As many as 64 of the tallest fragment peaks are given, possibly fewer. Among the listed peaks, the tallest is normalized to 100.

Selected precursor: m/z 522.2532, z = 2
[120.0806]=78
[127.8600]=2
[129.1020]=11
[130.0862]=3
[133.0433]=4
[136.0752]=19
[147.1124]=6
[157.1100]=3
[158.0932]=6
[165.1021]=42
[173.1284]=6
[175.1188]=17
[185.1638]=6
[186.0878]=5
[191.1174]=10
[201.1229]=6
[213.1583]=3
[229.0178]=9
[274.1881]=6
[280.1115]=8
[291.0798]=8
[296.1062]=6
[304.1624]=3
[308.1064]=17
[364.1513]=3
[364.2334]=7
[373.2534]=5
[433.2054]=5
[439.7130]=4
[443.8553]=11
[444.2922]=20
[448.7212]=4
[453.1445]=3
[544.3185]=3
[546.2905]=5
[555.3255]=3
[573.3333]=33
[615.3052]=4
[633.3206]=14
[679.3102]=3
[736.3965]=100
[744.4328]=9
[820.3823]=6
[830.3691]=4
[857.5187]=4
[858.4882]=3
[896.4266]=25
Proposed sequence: FC[+57.0215]YEAVVR (confidence 99%)
Intensity explained: 64%
Precursor neutral mass: 1042.492 Da
Stretches of unproven order: none
Fragment assignments: y1 = 175.12, y2 = 274.19, y3 = 373.25, y4 = 444.29, y5 = 573.33, y6 = 736.40, y7 = 896.43, y7++ = 448.72, b2 = 308.11, y1-H2O = 157.11, y1-NH3 = 158.09, y5-H2O = 555.33, y7-H2O++ = 439.71, a2 = 280.11, YEA internal = 364.15, C[+57.0215]YE internal = 453.14, imm(F) = 120.08, imm(C(cam)) = 133.04, imm(Y) = 136.08

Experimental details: The sample was obtained from Homo sapiens. Sample details: material: frontal cortex; clinical group: Alzheimer's disease. For digestion, trypsin was used. Instrument used: Orbitrap Eclipse. Fragmentation used: HCD.